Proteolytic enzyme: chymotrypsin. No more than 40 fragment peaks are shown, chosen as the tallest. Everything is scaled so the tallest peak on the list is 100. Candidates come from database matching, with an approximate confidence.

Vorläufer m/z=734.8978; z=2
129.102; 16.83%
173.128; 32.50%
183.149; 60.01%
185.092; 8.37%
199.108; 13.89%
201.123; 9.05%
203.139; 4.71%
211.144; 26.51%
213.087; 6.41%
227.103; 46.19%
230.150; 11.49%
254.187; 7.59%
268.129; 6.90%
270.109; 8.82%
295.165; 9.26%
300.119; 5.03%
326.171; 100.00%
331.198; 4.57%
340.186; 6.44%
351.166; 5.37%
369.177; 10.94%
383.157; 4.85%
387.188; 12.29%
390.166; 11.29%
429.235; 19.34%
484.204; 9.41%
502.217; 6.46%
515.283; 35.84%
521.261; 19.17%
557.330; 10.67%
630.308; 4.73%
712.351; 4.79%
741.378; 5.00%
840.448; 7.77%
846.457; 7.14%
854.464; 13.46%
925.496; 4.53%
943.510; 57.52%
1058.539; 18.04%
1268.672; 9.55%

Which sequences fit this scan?
* SIPLDPSTTKPELA	99%

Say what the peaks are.
* 173.128 = a2
* 201.123 = b2
* 203.139 = y2
* 300.119 = int DPS
* 326.171 = int PLD
* 331.198 = int TTK
* 340.186 = int PEL
* 387.188 = int PSTT
* 429.235 = y4
* 515.283 = int PSTTK
* 521.261 = y10-NH3++
* 557.330 = y5
* 846.457 = y8
* 925.496 = y9-H2O
* 943.510 = y9
* 1058.539 = y10
* 1268.672 = y12

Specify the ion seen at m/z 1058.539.
The ion y10 gives the peak at m/z 1058.539; it corresponds to the last 10 residues (DPSTTKPELA), charge 1+.

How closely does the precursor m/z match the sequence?
The m/z should be 734.8983 in theory, so the error is -0.7 ppm.

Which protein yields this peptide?
U3 small nucleolar RNA-associated protein 13 C-terminal domain-containing protein (CELE_Y53C12B.1, O18215), residues 88 to 101.